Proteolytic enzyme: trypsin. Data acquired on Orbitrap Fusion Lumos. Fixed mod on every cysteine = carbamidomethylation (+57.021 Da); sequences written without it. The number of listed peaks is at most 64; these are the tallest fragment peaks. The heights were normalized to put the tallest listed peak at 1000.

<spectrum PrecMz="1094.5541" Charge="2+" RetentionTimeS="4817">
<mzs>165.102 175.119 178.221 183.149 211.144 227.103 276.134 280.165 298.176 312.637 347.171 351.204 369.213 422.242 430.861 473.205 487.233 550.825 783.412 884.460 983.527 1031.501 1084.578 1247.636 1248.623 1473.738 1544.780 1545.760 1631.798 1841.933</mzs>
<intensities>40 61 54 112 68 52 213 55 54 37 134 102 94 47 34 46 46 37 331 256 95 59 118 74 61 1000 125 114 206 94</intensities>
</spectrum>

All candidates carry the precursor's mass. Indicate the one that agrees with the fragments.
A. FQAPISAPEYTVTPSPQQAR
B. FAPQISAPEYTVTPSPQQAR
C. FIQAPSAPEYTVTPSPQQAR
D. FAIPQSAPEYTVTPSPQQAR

Answer A: FQAPISAPEYTVTPSPQQAR.

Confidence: 0.99
What each peak is: 175.119 y1, 183.149 internal PI-CO, 211.144 internal PI, 227.103 internal PE, 276.134 b2, 280.165 internal PIS-H2O, 298.176 internal PIS, 347.171 b3, 369.213 internal APIS, 783.412 y7, 884.460 y8, 983.527 y9, 1084.578 y10, 1247.636 y11, 1473.738 y13, 1544.780 y14, 1631.798 y15, 1841.933 y17